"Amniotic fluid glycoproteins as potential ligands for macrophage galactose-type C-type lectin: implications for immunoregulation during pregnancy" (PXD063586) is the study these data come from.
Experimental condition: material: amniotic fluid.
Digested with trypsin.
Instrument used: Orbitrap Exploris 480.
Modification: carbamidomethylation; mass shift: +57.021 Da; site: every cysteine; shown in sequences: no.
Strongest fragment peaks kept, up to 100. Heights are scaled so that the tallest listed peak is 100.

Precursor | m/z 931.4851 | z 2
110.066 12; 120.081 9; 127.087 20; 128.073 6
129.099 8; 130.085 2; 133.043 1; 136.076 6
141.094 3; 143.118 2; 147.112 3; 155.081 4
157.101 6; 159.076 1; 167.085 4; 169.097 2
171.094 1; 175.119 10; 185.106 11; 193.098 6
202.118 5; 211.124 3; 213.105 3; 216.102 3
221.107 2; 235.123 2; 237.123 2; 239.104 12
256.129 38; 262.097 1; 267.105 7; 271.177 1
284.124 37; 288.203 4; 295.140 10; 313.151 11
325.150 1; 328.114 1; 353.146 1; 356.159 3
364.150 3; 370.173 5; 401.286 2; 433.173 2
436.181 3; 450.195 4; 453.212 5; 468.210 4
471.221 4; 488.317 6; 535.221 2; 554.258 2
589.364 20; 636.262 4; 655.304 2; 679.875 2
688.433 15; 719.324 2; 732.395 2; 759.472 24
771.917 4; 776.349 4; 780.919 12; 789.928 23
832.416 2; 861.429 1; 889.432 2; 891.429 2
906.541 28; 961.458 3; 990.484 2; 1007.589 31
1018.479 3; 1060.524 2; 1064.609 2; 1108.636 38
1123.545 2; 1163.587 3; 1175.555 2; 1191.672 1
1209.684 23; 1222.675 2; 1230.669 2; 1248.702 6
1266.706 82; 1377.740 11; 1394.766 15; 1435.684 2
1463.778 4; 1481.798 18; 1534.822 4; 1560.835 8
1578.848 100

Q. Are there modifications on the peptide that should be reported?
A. Yes, the peptide has an acetaldehyde adduct on the N-terminus.

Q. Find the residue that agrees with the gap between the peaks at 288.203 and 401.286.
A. Delta = 113.083; match: leucine or isoleucine (L/I) (residue mass 113.084).

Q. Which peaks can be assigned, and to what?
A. y_15 at 1578.848, y_12 at 1266.706, y_10 at 1108.636, a_2 at 256.129, b_2 at 284.124, y_9 at 1007.589, y_8 at 906.541, y_7 at 759.472, y_15++ at 789.928, y_11 at 1209.684, a_1 at 127.087, y_5 at 589.364, y_14 at 1481.798, y_6 at 688.433, y_13 at 1394.766, y_15-H2O++ at 780.919, y_13-NH3 at 1377.740, int. PSQ at 313.151, int. PSQ-H2O at 295.140, y_1 at 175.119, immonium F at 120.081, y_15-H2O at 1560.835, y_4 at 488.317, y_12-H2O at 1248.702, int. PSQG at 370.173, y_14-H2O at 1463.778, b_4-H2O at 450.195, y_2 at 288.203, b_6-NH3 at 636.262, b_1 at 155.081, int. PSQGT at 471.221, b_4 at 468.210, b_3-NH3 at 364.150, y_3 at 401.286, y_14-H2O++ at 732.395, y_11-H2O at 1191.672, y_2-NH3 at 271.177, int. GT at 159.076

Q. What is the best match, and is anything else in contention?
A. [Delta:H(2)C(2)]-QEPSQGTTTFAVTSILR 90%